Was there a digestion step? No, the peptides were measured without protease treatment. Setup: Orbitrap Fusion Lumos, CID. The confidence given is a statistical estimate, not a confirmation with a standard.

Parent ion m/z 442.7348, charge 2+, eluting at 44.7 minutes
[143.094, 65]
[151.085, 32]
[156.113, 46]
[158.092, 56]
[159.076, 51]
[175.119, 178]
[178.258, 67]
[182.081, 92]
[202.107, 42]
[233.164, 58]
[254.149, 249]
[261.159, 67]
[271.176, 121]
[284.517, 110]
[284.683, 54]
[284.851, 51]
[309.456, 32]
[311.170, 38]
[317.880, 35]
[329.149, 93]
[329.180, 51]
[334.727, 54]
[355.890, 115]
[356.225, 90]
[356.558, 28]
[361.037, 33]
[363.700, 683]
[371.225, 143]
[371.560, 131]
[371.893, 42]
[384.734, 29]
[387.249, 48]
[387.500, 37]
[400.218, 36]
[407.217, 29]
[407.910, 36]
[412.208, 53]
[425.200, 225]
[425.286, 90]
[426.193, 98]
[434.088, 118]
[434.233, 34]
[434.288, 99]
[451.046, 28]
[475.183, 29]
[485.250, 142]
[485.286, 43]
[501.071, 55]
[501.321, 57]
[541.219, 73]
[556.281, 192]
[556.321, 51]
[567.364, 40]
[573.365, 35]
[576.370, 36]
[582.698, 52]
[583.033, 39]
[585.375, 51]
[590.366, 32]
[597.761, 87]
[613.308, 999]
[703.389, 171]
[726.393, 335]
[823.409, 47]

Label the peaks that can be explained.
182.08: y1+; 329.15: y2+; 485.25: y3+; 556.28: y4+; 613.31: y5+; 726.39: y6+; 363.70: y6++; 407.22: y7++; 159.08: b2+; 329.18: b4+; 400.22: b5+; 556.32: b6+; 703.39: b7+; 254.15: b3-H2O+; 311.17: b4-H2O+

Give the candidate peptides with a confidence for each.
ASLGARFY
Estimated confidence: 99%
Other contenders: none in contention

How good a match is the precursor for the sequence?
The calculated m/z is 442.7349, so the error is -0.2 ppm.

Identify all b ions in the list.
b2, b4, b5, b6 and b7.

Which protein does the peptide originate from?
NADH dehydrogenase [ubiquinone] 1 alpha subcomplex subunit 4-like 2 (NDUFA4L2, Q9NRX3), residues 4 to 11.